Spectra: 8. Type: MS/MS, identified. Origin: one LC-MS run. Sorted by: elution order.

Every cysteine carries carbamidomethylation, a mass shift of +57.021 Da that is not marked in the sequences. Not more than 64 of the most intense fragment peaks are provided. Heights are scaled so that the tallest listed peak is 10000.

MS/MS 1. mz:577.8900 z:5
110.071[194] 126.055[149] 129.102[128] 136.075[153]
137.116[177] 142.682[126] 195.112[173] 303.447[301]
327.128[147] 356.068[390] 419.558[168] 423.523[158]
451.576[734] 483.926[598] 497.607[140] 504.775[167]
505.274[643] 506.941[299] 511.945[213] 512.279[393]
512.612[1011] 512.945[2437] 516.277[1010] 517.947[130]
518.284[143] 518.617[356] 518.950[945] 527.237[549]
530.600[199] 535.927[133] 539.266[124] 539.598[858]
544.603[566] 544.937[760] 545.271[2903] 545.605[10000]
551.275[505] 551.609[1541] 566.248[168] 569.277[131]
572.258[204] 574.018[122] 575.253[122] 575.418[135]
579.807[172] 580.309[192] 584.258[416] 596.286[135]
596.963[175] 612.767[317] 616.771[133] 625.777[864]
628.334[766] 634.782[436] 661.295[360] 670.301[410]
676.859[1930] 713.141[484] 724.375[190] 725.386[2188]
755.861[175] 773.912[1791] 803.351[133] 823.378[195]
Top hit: QRSHSGTSPDNTAPPPPPPRPQPSHSR [90%]
Monoisotopic mass: 2884.4077 Da
Peak annotations:
| m/z | ion |
|---|---|
| 110.071 | immonium H |
| 327.128 | int. PDN |
| 423.523 | b12^3 |
| 451.576 | y12^3 |
| 483.926 | y13^3 |
| 516.277 | y14^3 |
| 527.237 | b10^2 |
| 575.253 | b11-H2O^2 |
| 579.807 | y10^2 |
| 580.309 | y10^2 13C |
| 584.258 | b11^2 |
| 596.286 | b5 |
| 625.777 | b12-H2O^2 |
| 628.334 | y11^2 |
| 634.782 | b12^2 |
| 661.295 | b13-H2O^2 |
| 670.301 | b13^2 |
| 676.859 | y12^2 |
| 725.386 | y13^2 |
| 773.912 | y14^2 |
| 823.378 | b8-H2O |

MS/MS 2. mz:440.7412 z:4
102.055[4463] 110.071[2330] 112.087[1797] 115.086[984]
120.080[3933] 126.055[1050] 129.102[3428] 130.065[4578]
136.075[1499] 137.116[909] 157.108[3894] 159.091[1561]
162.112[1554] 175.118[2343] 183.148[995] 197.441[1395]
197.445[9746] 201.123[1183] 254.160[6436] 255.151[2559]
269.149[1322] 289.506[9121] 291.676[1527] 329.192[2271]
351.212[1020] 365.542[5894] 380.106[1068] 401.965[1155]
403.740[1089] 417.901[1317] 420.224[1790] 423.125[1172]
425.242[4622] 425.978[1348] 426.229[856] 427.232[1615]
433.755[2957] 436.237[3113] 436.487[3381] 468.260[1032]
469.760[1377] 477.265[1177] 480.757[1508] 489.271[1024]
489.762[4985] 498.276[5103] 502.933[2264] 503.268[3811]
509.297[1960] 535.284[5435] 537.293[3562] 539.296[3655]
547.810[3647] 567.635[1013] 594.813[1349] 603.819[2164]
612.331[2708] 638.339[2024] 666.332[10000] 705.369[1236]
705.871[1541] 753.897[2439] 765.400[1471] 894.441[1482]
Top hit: RPPWEVEGARPRPGR [99%]
Monoisotopic mass: 1758.9390 Da
Peak annotations:
| m/z | ion |
|---|---|
| 102.055 | immonium E |
| 112.087 | immonium R-NH3 |
| 157.108 | y1-H2O |
| 159.091 | immonium W |
| 175.118 | y1 |
| 254.160 | b2 |
| 269.149 | b4^2 |
| 289.506 | y8^3 |
| 291.676 | y5^2 |
| 329.192 | y3 |
| 351.212 | b3 |
| 365.542 | y10^3 |
| 425.242 | y8-NH3^2 |
| 433.755 | y8^2 |
| 436.237 | p-H2O^4 |
| 436.487 | p-NH3^4 |
| 489.271 | y9-H2O^2 |
| 489.762 | y9-NH3^2 |
| 498.276 | y9^2 |
| 502.933 | y13^3 |
| 503.268 | y13^3 13C |
| 509.297 | a4 |
| 535.284 | y14^3 |
| 537.293 | b4 |
| 539.296 | y10-NH3^2 |
| 547.810 | y10^2 |
| 603.819 | y11-NH3^2 |
| 612.331 | y11^2 |
| 638.339 | a5 |
| 666.332 | b5 |
| 705.369 | y12^2 |
| 705.871 | y12^2 13C |
| 753.897 | y13^2 |
| 765.400 | b6 |
| 894.441 | b7 |

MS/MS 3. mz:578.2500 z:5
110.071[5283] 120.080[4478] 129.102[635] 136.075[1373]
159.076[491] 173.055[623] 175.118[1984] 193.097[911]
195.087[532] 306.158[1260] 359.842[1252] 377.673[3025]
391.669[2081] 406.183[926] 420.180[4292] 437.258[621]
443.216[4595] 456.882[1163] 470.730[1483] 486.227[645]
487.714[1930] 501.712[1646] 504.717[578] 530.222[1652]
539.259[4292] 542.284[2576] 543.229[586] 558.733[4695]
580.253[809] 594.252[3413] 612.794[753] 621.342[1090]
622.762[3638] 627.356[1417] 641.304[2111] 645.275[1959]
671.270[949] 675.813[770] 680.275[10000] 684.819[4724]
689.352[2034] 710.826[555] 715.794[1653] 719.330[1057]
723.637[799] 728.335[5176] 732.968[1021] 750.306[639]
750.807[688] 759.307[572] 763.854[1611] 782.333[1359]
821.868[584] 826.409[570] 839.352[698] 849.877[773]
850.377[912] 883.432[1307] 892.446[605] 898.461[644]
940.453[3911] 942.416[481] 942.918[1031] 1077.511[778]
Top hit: DGRGM[+15.9949]GGHGYGGAGDASSGFHGGHFVHMR [99%]
Monoisotopic mass: 2886.2212 Da
Peak annotations:
| m/z | ion |
|---|---|
| 110.071 | immonium H |
| 120.080 | immonium F |
| 136.075 | immonium Y |
| 159.076 | int. AS |
| 173.055 | b2 |
| 175.118 | y1 |
| 195.087 | int. GH |
| 306.158 | y2 |
| 359.842 | y9^3 |
| 443.216 | y3 |
| 456.882 | y12^3 |
| 470.730 | y8^2 |
| 539.259 | y9^2 |
| 542.284 | y4 |
| 612.794 | y10^2 |
| 641.304 | y11^2 |
| 675.813 | y12-H2O^2 |
| 684.819 | y12^2 |
| 689.352 | y5 |
| 719.330 | y13-H2O^2 |
| 728.335 | y13^2 |
| 763.854 | y14^2 |
| 826.409 | y6 |
| 849.877 | y16^2 |
| 850.377 | y16^2 13C |
| 883.432 | y7 |
| 940.453 | y8 |
| 942.416 | y19^2 |
| 942.918 | y19^2 13C |
| 1077.511 | y9 |

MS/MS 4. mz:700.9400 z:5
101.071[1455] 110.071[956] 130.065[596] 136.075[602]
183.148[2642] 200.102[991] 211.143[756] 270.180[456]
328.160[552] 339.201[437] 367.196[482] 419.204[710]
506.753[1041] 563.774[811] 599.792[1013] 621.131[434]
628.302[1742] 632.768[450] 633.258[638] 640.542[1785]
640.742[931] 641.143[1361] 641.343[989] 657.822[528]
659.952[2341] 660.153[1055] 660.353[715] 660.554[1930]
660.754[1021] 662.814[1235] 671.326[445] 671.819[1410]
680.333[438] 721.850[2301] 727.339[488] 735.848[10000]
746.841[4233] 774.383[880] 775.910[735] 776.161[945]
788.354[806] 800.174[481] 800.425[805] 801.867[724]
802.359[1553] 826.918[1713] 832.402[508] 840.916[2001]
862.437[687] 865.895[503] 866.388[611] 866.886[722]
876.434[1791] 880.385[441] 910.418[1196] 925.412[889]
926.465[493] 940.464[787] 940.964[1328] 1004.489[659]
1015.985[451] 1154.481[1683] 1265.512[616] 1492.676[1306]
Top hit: RRQTNNQNWGSQPIAQQPLQGGDHSGNYGYK at M+1 [90%]
Monoisotopic mass: 3498.6526 Da
Peak annotations:
| m/z | ion |
|---|---|
| 101.071 | immonium Q |
| 110.071 | immonium H |
| 136.075 | immonium Y |
| 183.148 | int. PI-CO |
| 200.102 | int. AQ |
| 211.143 | int. PI |
| 328.160 | int. AQQ |
| 339.201 | int. QPI |
| 367.196 | y3 |
| 419.204 | b10^3 |
| 506.753 | b8^2 |
| 599.792 | b9^2 |
| 628.302 | b10^2 |
| 632.768 | y12-H2O^2 |
| 633.258 | y12-NH3^2 |
| 662.814 | b11-H2O^2 |
| 671.819 | b11^2 |
| 727.339 | b12-NH3^2 |
| 735.848 | b12^2 |
| 746.841 | y14^2 |
| 788.354 | y7 |
| 801.867 | y15-H2O^2 |
| 802.359 | y15-NH3^2 |
| 832.402 | b14-NH3^2 |
| 840.916 | b14^2 |
| 865.895 | y16-H2O^2 |
| 866.388 | y16-NH3^2 |
| 866.886 | y16-NH3^2 13C |
| 876.434 | b15^2 |
| 910.418 | y17^2 |
| 925.412 | y8 |
| 940.464 | b16^2 |
| 940.964 | b16^2 13C |
| 1004.489 | b17^2 |
| 1154.481 | y11 |
| 1265.512 | y12-NH3 |
| 1492.676 | y14 |

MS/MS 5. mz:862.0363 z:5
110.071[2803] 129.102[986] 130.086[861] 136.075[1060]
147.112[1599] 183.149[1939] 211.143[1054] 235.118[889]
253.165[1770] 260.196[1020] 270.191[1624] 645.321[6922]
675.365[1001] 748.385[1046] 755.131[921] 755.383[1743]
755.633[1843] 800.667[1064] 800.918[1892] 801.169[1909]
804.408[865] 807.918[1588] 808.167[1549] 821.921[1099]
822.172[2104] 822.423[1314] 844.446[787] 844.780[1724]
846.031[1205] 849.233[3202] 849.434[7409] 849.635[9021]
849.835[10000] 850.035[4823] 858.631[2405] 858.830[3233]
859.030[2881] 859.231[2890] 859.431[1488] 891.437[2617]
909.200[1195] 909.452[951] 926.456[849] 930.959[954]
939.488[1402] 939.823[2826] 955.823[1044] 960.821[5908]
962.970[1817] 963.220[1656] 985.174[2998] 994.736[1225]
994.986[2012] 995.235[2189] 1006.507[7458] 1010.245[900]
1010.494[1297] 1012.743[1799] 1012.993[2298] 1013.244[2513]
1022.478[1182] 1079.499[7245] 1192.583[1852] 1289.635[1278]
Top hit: LRPHYPLM[+15.9949]PTRPVPSYIQRPDYADHPLGMSESEQALK [90%]
Monoisotopic mass: 4305.1463 Da
Peak annotations:
| m/z | ion |
|---|---|
| 110.071 | immonium H |
| 129.102 | y1-H2O |
| 130.086 | y1-NH3 |
| 136.075 | immonium Y |
| 147.112 | y1 |
| 253.165 | b2-NH3 |
| 260.196 | y2 |
| 270.191 | b2 |
| 645.321 | y12^2 |
| 675.365 | y6 |
| 804.408 | y7 |
| 844.446 | b21^3 |
| 844.780 | b21^3 13C |
| 849.233 | p-CH4SO^5 |
| 849.434 | p-CH4SO^5 13C |
| 849.635 | p-CH4SO^5 13C2 |
| 849.835 | p-CH4SO^5 13C3 |
| 858.631 | p-NH3^5 |
| 858.830 | p-NH3^5 13C |
| 859.030 | p-NH3^5 13C2 |
| 859.231 | p-NH3^5 13C3 |
| 891.437 | y8 |
| 960.821 | b24^3 |
| 1006.507 | b25^3 |
| 1022.478 | y9 |
| 1079.499 | y10 |
| 1192.583 | y11 |
| 1289.635 | y12 |

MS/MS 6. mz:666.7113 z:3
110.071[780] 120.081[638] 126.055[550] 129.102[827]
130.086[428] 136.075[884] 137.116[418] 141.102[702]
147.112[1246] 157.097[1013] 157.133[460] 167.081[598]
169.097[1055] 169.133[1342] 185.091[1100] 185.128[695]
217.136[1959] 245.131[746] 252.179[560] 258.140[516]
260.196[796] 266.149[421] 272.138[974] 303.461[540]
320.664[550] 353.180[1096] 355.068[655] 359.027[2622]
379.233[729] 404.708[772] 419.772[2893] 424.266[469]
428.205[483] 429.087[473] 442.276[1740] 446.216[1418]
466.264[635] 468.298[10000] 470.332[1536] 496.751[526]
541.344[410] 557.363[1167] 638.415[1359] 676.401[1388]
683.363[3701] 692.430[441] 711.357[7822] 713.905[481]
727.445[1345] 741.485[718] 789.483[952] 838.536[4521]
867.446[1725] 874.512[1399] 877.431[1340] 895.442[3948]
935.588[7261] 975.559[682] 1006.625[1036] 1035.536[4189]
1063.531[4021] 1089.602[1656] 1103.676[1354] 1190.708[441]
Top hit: RMASPPAPSPAPPAISPIIK [99%]
Monoisotopic mass: 1997.1132 Da
Peak annotations:
| m/z | ion |
|---|---|
| 129.102 | y1-H2O |
| 130.086 | y1-NH3 |
| 141.102 | int. PA-CO |
| 147.112 | y1 |
| 157.097 | int. SP-CO |
| 157.133 | int. AI-CO |
| 167.081 | int. SP-H2O |
| 169.097 | int. PA |
| 185.091 | int. SP |
| 185.128 | int. AI |
| 260.196 | y2 |
| 266.149 | int. PPA |
| 272.138 | b5^2 |
| 320.664 | b6^2 |
| 353.180 | int. ASPP |
| 379.233 | int. PPAI |
| 404.708 | b8^2 |
| 419.772 | y8^2 |
| 428.205 | b4-H2O |
| 446.216 | b4 |
| 466.264 | int. PPAIS |
| 468.298 | y9^2 |
| 470.332 | y4 |
| 496.751 | b10^2 |
| 557.363 | y5 |
| 683.363 | a7 |
| 711.357 | b7 |
| 741.485 | y7 |
| 838.536 | y8 |
| 867.446 | a9 |
| 877.431 | b9-H2O |
| 895.442 | b9 |
| 935.588 | y9 |
| 1006.625 | y10 |
| 1035.536 | a11 |
| 1063.531 | b11 |
| 1103.676 | y11 |
| 1190.708 | y12 |

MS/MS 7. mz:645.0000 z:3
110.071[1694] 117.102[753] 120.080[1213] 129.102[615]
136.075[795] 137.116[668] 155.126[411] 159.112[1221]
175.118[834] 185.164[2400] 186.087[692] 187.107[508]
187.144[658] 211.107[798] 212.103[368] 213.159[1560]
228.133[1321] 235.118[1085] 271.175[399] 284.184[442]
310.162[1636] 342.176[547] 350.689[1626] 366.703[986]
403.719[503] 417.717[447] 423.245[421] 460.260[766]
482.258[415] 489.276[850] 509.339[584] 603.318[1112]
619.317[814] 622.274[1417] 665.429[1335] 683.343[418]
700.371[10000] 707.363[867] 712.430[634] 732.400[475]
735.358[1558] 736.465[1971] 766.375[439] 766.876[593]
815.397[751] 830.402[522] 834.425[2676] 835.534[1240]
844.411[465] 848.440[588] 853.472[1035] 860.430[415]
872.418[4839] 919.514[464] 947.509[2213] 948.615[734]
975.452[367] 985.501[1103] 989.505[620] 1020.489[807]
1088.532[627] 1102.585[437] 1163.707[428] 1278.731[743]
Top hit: IVPHICNLLGDPNSQVR at M+1 [90%]
Monoisotopic mass: 1931.0047 Da
Peak annotations:
| m/z | ion |
|---|---|
| 110.071 | immonium H |
| 175.118 | y1 |
| 185.164 | a2 |
| 212.103 | int. PN |
| 213.159 | b2 |
| 228.133 | int. NL |
| 235.118 | int. PH |
| 342.176 | y6-NH3^2 |
| 350.689 | y6^2 |
| 417.717 | b7^2 |
| 489.276 | y4 |
| 603.318 | y5 |
| 622.274 | int. PHICN |
| 683.343 | y6-NH3 |
| 700.371 | y6 |
| 735.358 | int. PHICNL |
| 815.397 | y7 |
| 834.425 | b7 |
| 860.430 | y15^2 |
| 872.418 | y8 |
| 919.514 | a8 |
| 947.509 | b8 |
| 985.501 | y9 |

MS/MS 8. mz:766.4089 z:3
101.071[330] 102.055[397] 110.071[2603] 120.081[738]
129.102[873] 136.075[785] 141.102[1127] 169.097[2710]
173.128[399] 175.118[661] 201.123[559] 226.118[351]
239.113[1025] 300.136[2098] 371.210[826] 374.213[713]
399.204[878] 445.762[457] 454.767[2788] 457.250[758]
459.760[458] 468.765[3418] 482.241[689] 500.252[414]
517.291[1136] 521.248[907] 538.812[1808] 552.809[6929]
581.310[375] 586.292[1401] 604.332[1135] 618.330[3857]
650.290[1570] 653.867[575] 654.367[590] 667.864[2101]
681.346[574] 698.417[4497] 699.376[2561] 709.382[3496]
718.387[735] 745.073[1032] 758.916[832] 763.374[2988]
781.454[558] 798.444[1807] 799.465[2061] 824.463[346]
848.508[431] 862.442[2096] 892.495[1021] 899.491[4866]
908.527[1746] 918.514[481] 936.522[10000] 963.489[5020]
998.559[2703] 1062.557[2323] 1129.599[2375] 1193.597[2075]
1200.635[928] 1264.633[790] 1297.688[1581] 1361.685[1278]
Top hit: VTLRLDTHPAMVTVLEM[+15.9949]GAAR [99%]
Monoisotopic mass: 2296.2032 Da
Peak annotations:
| m/z | ion |
|---|---|
| 102.055 | immonium E |
| 110.071 | immonium H |
| 141.102 | int. PA-CO |
| 169.097 | int. PA |
| 173.128 | a2 |
| 175.118 | y1 |
| 201.123 | b2 |
| 239.113 | int. TH |
| 300.136 | int. PAM |
| 374.213 | y4 |
| 399.204 | int. PAMV |
| 457.250 | y5-CH4SO |
| 459.760 | b8-H2O^2 |
| 468.765 | b8^2 |
| 500.252 | int. PAMVT |
| 517.291 | b9^2 |
| 521.248 | y5 |
| 552.809 | b10^2 |
| 586.292 | y6-CH4SO |
| 618.330 | b11^2 |
| 650.290 | y6 |
| 667.864 | b12^2 |
| 681.346 | y13^2 |
| 698.417 | b6 |
| 699.376 | y7-CH4SO |
| 709.382 | b13-H2O^2 |
| 718.387 | b13^2 |
| 745.073 | p-CH4SO^3 |
| 758.916 | b14-H2O^2 |
| 763.374 | y7 |
| 781.454 | b7-H2O |
| 798.444 | y8-CH4SO |
| 799.465 | b7 |
| 824.463 | b15^2 |
| 862.442 | y8 |
| 899.491 | y9-CH4SO |
| 908.527 | a8 |
| 918.514 | b8-H2O |
| 936.522 | b8 |
| 963.489 | y9 |
| 998.559 | y10-CH4SO |
| 1062.557 | y10 |
| 1129.599 | y11-CH4SO |
| 1193.597 | y11 |
| 1200.635 | y12-CH4SO |
| 1264.633 | y12 |
| 1297.688 | y13-CH4SO |
| 1361.685 | y13 |

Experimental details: The biological material was derived from Homo sapiens. Peptides were produced with trypsin as the protease. Acquired with HCD fragmentation.